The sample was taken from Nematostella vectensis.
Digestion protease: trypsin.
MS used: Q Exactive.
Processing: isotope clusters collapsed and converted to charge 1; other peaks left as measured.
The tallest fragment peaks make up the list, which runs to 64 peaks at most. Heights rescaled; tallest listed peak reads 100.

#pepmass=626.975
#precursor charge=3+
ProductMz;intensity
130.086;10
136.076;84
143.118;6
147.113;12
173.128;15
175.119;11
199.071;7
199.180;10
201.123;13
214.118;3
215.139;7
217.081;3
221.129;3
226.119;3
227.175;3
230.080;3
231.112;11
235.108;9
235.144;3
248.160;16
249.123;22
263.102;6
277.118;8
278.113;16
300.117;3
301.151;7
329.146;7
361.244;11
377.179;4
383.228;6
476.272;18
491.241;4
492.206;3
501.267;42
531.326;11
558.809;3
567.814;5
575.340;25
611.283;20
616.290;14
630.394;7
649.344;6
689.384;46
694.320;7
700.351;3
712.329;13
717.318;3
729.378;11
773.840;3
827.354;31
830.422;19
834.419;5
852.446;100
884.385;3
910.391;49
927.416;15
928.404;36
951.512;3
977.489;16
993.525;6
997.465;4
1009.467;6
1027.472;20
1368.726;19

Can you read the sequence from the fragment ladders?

Charge 3+ and m/z 626.975 put the neutral mass of the precursor at 1877.903 Da.

Start at 19.018 (water plus a proton) and follow the y series from the C-terminus:
y1 147.113: +128.095 = K
y2 248.160: +101.047 = T
y3 361.244: +113.084 = L/I
y4 476.272: +115.028 = D
y5 575.340: +99.068 = V
y6 689.384: +114.044 = N
y7 852.446: +163.062 = Y
y8 951.512: +99.066 = V
The gap from the last y ion to the whole peptide (MH+) is 927.40, which corresponds to unidentified residues

The b ions, taken from the N-terminus, build up from a proton (1.007):
b 301.151: +300.144 = unidentified residues
b 611.283: +310.132 = perhaps F + Y (order unknown)
b 712.329: +101.046 = T
b 827.354: +115.025 = D
b 928.404: +101.050 = T
b 1027.472: +99.068 = V

Combined: [300.144 Da][310.132 Da]TDTVYNVDLTK. These steps give only the mass of each gap. L is written for L/I.

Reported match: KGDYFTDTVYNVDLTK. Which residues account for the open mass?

KGD weighs 300.143, for the gap of 300.144.
YF weighs 310.132, for the gap of 310.132.
The whole peptide comes to 1877.905 Da, against 1877.903 measured.

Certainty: 99%
Peak identities: 130.086 [y1-NH3] | 136.076 [imm Y] | 147.113 [y1] | 173.128 [int TV-CO] | 199.071 [int TD-H2O] | 201.123 [int TV] | 214.118 [int NV] | 215.139 [int LT] | 217.081 [int TD] | 221.129 [int FT-CO] | 231.112 [int FT-H2O] | 248.160 [y2] | 249.123 [int FT] | 278.113 [int YN] | 301.151 [b3] | 329.146 [int NVD] | 361.244 [y3] | 377.179 [int VYN] | 476.272 [y4] | 492.206 [int YNVD] | 575.340 [y5] | 611.283 [b5] | 689.384 [y6] | 694.320 [b6-H2O] | 712.329 [b6] | 827.354 [b7] | 852.446 [y7] | 910.391 [b8-H2O] | 928.404 [b8] | 951.512 [y8] | 1009.467 [b9-H2O] | 1027.472 [b9]